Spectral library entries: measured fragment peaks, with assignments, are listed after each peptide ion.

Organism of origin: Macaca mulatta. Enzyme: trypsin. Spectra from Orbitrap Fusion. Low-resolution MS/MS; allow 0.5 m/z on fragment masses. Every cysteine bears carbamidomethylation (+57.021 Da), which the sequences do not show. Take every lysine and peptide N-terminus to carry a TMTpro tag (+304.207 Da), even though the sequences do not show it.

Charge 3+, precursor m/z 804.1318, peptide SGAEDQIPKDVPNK
451.35 = 117 y1
520.29 = 58 b3
645.43 = 78 y3-NH3
649.34 = 85 b4
662.42 = 804 y3
663.39 = 275 y3 M+1
702.93 = 95
703.47 = 871 y7++
703.96 = 471
704.41 = 118
744.51 = 79 y4-NH3
748.96 = 94
749.44 = 116
760.01 = 66
760.43 = 142 y8++
761.48 = 469 y4
762.51 = 145 y4 M+1
763.33 = 114
764.34 = 375 b5
765.31 = 103 b5 M+1
767.94 = 112 b9++
768.52 = 79
777.83 = 55
783.58 = 55
786.32 = 55
793.30 = 71
794.05 = 71
815.52 = 110
816.04 = 89
823.91 = 184 y9++
824.47 = 94
825.06 = 79
825.45 = 476 b10++
825.97 = 466
826.52 = 173
853.80 = 63
856.09 = 999
857.16 = 62
860.35 = 53
874.98 = 544 b11++
875.48 = 460
876.09 = 235
876.66 = 101
877.46 = 69
892.38 = 218 b6
893.42 = 95 b6 M+1
1005.54 = 509 b7
1006.54 = 259 b7 M+1
1016.27 = 85
1091.10 = 63
1091.63 = 57
1119.01 = 63
1124.65 = 67
1125.15 = 174
1125.62 = 250
1126.16 = 179
1126.69 = 88
1127.13 = 166
1127.63 = 348
1128.15 = 238
1128.65 = 347
1129.15 = 149
1405.86 = 132 y7
1406.88 = 77 y7 M+1
Probability correct: 99%

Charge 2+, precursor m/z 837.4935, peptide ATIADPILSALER
376.30 = 53 b1
451.31 = 68
452.39 = 31
477.36 = 43 b2
488.29 = 51 y4
522.39 = 38
577.90 = 36
590.38 = 84 b3
627.48 = 62
627.94 = 33
661.46 = 69 b4
662.84 = 47
663.34 = 38
706.51 = 85
707.50 = 39
713.38 = 50
776.50 = 934 b5
777.48 = 407 b5 M+1
778.39 = 51
778.95 = 65
779.44 = 46
811.52 = 38
811.98 = 44
816.23 = 36
821.55 = 71
825.33 = 37
828.49 = 73 precursor-H2O++
829.02 = 63
849.18 = 39
875.32 = 35
886.27 = 31
898.57 = 999 y8
899.59 = 621 y8 M+1
900.55 = 115
909.50 = 69
936.58 = 72
937.26 = 41
960.27 = 70
960.77 = 101
961.26 = 50
1012.07 = 37
1012.66 = 50
1013.60 = 60 y9
1014.59 = 34 y9 M+1
1084.65 = 97 y10
1085.60 = 80 y10 M+1
1092.66 = 32
1099.56 = 44
1149.17 = 84
1149.67 = 53
1197.75 = 39 y11
1198.76 = 40
1298.78 = 110 y12
1299.73 = 100 y12 M+1
1499.89 = 38 b12
1500.91 = 50
1512.89 = 51
1513.85 = 101
1514.94 = 82
1516.78 = 36
1517.89 = 63
1518.91 = 81
1519.88 = 105
1520.89 = 77
Probability correct: 99%